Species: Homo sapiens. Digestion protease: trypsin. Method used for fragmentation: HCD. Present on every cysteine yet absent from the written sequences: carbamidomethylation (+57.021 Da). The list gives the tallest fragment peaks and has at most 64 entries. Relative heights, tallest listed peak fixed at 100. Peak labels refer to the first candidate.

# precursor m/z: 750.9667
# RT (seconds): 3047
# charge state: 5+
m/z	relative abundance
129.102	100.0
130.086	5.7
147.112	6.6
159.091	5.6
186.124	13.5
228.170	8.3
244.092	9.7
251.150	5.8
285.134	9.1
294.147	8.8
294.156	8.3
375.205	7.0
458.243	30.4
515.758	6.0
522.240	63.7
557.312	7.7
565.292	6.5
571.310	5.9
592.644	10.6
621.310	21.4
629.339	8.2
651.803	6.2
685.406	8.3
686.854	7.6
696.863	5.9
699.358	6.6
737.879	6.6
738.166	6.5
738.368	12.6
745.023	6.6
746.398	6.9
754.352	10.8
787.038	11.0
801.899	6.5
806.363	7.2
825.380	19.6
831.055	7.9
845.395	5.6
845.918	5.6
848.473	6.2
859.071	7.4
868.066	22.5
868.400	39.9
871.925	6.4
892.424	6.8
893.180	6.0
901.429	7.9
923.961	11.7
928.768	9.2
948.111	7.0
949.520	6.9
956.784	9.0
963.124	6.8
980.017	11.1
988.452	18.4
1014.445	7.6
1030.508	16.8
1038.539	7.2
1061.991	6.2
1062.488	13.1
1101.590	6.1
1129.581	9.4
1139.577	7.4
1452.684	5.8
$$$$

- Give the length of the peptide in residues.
  31 residues.

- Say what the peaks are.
  147.112	y1
294.147	y2
522.240	y4
621.310	y5
375.205	y6++
848.473	y7
949.520	y8
696.863	y12++
746.398	y13++
592.644	y15+++
186.124	b2
1030.508	b8
515.758	b8++
1129.581	b9
565.292	b9++
629.339	b10++
686.854	b11++
458.243	b11+++
801.899	b13++
988.452	b16++
1061.991	b17++
787.038	b19+++
825.380	b20+++
868.066	b21+++
129.102	y1-H2O
130.086	y1-NH3
557.312	y5-CH4SO
685.406	y6-CH4SO
737.879	y13-NH3++
1101.590	a9
738.166	prec-CH4SO^5
228.170	int. VK
244.092	int. DQ
285.134	int. FH
159.091	Imm-W
738.368	prec-CH4SO^5 13C
868.400	b21+++ 13C
1062.488	b17++ 13C

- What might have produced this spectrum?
  1. GKWERPFEVKDTEEEDFHVDQVTTVKVPMM(+15.99)K - 85%
2. GKWERPFEVKDTEEEDFHVDQVTTVKVPM(+15.99)MK - 10%

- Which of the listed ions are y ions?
  y1, y2, y4, y5, y6, y7, y8, y12, y13 and y15.

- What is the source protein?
  Alpha-1-antitrypsin (SERPINA1, P01009), residues 216 to 246.

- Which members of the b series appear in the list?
  b2, b8, b9, b10, b11, b13, b16, b17, b19, b20 and b21.

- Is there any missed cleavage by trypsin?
  Total missed: 3 (after K2, K10 and K26).